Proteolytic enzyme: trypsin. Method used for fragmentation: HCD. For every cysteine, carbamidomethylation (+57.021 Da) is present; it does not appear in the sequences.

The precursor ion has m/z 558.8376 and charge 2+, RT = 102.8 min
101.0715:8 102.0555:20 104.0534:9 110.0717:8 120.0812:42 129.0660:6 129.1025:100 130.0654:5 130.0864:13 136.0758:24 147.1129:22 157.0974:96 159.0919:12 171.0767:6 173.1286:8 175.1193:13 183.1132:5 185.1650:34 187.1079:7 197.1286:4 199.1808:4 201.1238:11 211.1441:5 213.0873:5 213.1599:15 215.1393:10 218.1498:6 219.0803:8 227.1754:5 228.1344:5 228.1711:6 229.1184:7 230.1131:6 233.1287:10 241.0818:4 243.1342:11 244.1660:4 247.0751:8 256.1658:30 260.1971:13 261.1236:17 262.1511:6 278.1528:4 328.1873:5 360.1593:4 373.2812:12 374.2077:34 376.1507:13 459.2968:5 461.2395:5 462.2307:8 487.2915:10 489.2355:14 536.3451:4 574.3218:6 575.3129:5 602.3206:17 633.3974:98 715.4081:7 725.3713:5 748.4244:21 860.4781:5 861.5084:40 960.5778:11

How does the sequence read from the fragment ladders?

Given a precursor m/z of 558.8376 and a charge of 2+, the neutral mass equals 1115.661 Da.

y ladder as read from the C-terminus, with water plus a proton (19.018) as the base:
y1 147.1129: +128.0951 = K
y2 260.1971: +113.0842 = L/I
y3 373.2812: +113.0841 = L/I
y4 536.3451: +163.0639 = Y
y5 633.3974: +97.0523 = P
y6 748.4244: +115.0270 = D
y7 861.5084: +113.0840 = L/I
y8 960.5778: +99.0694 = V
Going from the last y ion to the whole peptide (MH+): 156.09 = tentatively R, or G + V, order unknown

With a proton (1.007) as the starting point, the b ladder from the N-terminus reads:
b 157.0974: +156.0901 = tentatively R, or G + V, order unknown
b 256.1658: +99.0684 = V

So far the sequence reads [gap 156.0901]VLDPYLLK, with masses in place of the unread parts. Leu and Ile weigh the same, so both are written L.

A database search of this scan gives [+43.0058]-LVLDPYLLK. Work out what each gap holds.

156.0901 Da is [+43.0058]-L, whose residues add up to 156.090.
Calculated mass 1115.659 Da; observed 1115.661 Da.

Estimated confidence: 0.99
Ion assignments: a1 129.1025 | y1-NH3 130.0864 | imm Y 136.0758 | y1 147.1129 | b1 157.0974 | int. VL-CO 185.1650 | int. LL-CO 199.1808 | int. LD-CO 201.1238 | int. DP 213.0873 | int. VL 213.1599 | int. LL 227.1754 | a2 228.1711 | int. LD 229.1184 | int. PY-CO 233.1287 | b2 256.1658 | y2 260.1971 | int. PY 261.1236 | int. VLD 328.1873 | y3 373.2812 | int. PYL 374.2077 | int. DPY 376.1507 | int. PYLL 487.2915 | int. LDPY 489.2355 | y4 536.3451 | y5 633.3974 | y6 748.4244 | y7 861.5084 | y8 960.5778